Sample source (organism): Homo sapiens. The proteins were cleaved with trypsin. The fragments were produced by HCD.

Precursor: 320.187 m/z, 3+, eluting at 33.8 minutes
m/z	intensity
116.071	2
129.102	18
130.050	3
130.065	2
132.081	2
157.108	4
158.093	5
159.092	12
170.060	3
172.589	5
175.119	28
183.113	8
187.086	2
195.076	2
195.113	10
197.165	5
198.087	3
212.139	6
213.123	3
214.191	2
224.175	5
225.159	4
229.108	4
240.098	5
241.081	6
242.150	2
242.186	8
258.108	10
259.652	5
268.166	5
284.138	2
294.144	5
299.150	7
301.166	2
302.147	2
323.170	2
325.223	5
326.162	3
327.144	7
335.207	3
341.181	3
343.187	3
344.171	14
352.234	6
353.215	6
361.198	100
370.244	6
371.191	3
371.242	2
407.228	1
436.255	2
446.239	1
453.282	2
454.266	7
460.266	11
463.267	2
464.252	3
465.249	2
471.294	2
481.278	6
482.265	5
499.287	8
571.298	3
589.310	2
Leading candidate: KIQEVWR
Confidence in the match: near certain, 99%
Mods: none
Molecular formula: C44H71N13O11
Bond coverage: 5 of 6
From protein: 3-phosphoinositide-dependent protein kinase 1 (PDPK1, O15530)
Annotated peaks: 175.119 y1, 361.198 y2, 460.266 y3, 589.310 y4, 242.186 b2, 370.244 b3, 499.287 b4, 157.108 y1-H2O, 158.093 y1-NH3, 343.187 y2-H2O, 344.171 y2-NH3, 172.589 y2-NH3(2+), 571.298 y4-H2O, 224.175 b2-H2O, 225.159 b2-NH3, 352.234 b3-H2O, 353.215 b3-NH3, 481.278 b4-H2O, 482.265 b4-NH3, 214.191 a2, 471.294 a4, 240.098 internal QE-H2O, 242.150 internal IQ, 258.108 internal QE, 371.191 internal IQE, 159.092 imm(W)